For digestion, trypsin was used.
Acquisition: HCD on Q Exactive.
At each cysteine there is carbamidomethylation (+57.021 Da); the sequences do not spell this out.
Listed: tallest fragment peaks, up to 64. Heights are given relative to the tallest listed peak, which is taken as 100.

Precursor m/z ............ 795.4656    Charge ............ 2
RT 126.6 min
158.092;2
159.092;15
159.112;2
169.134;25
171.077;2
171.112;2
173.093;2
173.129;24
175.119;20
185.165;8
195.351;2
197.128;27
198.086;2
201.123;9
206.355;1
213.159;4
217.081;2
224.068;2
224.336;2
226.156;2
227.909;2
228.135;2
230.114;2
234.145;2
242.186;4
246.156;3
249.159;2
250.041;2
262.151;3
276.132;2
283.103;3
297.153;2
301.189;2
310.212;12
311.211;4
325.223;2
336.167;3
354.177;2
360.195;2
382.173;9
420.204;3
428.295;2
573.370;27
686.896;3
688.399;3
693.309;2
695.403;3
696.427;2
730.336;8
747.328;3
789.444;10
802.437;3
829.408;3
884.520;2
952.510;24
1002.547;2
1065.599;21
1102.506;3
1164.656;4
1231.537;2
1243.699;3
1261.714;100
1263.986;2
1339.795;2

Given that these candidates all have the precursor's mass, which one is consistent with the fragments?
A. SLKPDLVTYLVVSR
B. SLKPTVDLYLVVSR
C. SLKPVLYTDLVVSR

C.

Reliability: confident
Interpreted peaks:
- y1-17, 158.092
- internal-PV-28, 169.134
- a2, 173.129
- y1, 175.119
- internal-VL-28, 185.165
- internal-PV, 197.128
- b2, 201.123
- internal-VL, 213.159
- internal-TD, 217.081
- internal-KP, 226.156
- internal-LK, 242.186
- y2, 262.151
- internal-PVL, 310.212
- b3-18, 311.211
- internal-KPV, 325.223
- y5, 573.370
- y12-17^2, 686.896
- y6, 688.399
- y12^2, 695.403
- y7, 789.444
- b8-18, 884.520
- y8, 952.510
- y9, 1065.599
- y10, 1164.656
- y11-18, 1243.699
- y11, 1261.714